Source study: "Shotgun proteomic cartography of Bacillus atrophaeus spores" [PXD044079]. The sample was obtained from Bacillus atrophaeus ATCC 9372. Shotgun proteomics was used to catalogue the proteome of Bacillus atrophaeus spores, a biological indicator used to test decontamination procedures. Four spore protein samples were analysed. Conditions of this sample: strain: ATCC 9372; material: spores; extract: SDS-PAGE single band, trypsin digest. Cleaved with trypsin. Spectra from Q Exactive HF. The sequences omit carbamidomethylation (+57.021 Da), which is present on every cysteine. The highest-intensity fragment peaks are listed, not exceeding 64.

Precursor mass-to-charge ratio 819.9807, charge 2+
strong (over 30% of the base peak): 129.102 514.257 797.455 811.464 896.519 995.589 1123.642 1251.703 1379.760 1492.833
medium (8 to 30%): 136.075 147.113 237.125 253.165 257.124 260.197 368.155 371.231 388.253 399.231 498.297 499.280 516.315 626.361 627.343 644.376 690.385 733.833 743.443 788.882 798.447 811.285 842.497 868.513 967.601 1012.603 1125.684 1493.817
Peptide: IREDLAVVVQQQLK (99%)
Formula: C72H127N21O22; Explained intensity: 86%; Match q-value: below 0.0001; Protein match: AppA (BATR1942_03325, A0ABM5LVI0); Residues: 393-406; Species: Bacillus atrophaeus; Residues the ladder does not order: I1-E3, A6-V7
Annotation:
129.102 y1-H2O
147.113 y1
253.165 b2-NH3
257.124 internal QQ
260.197 y2
371.231 y3-NH3
388.253 y3
399.231 b3
498.297 b9²⁺
499.280 y4-NH3
514.257 b4
516.315 y4
626.361 b11²⁺
627.343 b5
644.376 y5
690.385 b12²⁺
743.443 y6
797.455 b7
811.464 p-NH3²⁺
842.497 y7
896.519 b8
995.589 b9
1012.603 y9
1123.642 b10
1125.684 y10
1251.703 b11
1379.760 b12
1492.833 b13